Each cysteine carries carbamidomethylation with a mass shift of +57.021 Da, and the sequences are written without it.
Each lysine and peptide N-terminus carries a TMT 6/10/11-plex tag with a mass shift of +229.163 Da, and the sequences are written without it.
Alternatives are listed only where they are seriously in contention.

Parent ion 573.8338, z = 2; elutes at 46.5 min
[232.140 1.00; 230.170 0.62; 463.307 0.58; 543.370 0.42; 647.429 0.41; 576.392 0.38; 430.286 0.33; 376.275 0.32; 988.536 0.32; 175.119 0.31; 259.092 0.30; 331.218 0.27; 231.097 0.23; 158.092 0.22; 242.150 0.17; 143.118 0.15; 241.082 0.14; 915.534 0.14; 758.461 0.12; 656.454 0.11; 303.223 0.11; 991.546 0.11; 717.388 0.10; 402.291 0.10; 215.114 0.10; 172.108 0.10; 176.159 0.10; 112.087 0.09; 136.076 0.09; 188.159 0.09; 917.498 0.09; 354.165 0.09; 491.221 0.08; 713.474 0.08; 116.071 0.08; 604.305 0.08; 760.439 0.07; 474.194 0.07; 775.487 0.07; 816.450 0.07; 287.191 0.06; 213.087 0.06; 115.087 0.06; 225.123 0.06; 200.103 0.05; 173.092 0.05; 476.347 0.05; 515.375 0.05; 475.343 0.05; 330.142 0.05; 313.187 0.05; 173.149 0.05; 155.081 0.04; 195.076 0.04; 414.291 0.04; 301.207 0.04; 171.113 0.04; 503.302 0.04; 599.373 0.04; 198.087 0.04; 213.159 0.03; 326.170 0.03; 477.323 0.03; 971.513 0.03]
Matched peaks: 175.119 is y(1), 232.140 is y(2), 491.221 is y(5), 604.305 is y(6), 717.388 is y(7), 816.450 is y(8), 331.218 is b(1), 430.286 is b(2), 543.370 is b(3), 656.454 is b(4), 713.474 is b(5), 915.534 is b(7), 158.092 is y(1)-17, 215.114 is y(2)-17, 330.142 is y(3)-17, 474.194 is y(5)-17, 303.223 is a(1), 402.291 is a(2), 515.375 is a(3), 112.087 is immonium R-17, 230.170 is cleaved tag
Match: TVLIGSDGR
Chance of being right: 0.90
Mods: only the fixed ones | Elemental formula: C46[13C]4H88N13[15N]O16 | Calculated mass: 1145.6607 Da | Stretches of unproven order: S6-D7

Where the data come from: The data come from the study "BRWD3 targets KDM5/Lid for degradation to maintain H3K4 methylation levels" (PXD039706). The sample derives from Drosophila melanogaster. Recorded for this sample: material: embryos; time: 18-24 h after egg laying; extract: anti-HA immunoprecipitation; mixed conditions: BRWD3-HA IP and Oregon-R control IP, 3 replicates each. The protein sample was treated with trypsin for digestion. Fragmentation by HCD; spectra measured on Orbitrap Fusion.